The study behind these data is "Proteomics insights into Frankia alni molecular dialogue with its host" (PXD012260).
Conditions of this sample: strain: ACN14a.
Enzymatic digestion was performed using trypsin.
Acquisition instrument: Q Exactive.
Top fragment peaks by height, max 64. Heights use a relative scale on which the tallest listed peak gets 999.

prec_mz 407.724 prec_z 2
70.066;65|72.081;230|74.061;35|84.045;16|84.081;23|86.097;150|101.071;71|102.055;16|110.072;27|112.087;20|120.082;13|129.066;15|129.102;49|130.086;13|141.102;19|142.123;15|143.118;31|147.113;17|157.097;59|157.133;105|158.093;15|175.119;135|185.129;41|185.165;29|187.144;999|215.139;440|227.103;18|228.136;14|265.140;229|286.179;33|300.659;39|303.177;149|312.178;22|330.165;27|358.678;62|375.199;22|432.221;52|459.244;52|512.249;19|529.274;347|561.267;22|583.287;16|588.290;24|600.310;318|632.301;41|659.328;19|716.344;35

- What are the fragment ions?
  187.144 a2, 215.139 b2, 529.274 y4, 600.310 y5, 265.140 y4²⁺, 86.097 imm(L/I), 303.177 y2, 175.119 y1, 157.133 internal LA-CO, 101.071 imm(Q), 70.066 imm(P), 432.221 y3, 185.129 internal LA, 300.659 y5²⁺, 74.061 a1, 286.179 b3, 112.087 imm(R-NH3), 512.249 y4-NH3, 227.103 internal PE, 84.045 imm(E-H2O), 102.055 imm(E), 583.287 y5-NH3, 158.093 y1-NH3

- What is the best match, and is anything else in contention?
  TLAPEQR [0.99]
Probably mixed in: VGAEFHR/2 at m/z 408.21, with 157.097 b2, 228.136 b3, 312.178 y2, 459.244 y3, 588.290 y4, 659.328 y5, 716.344 y6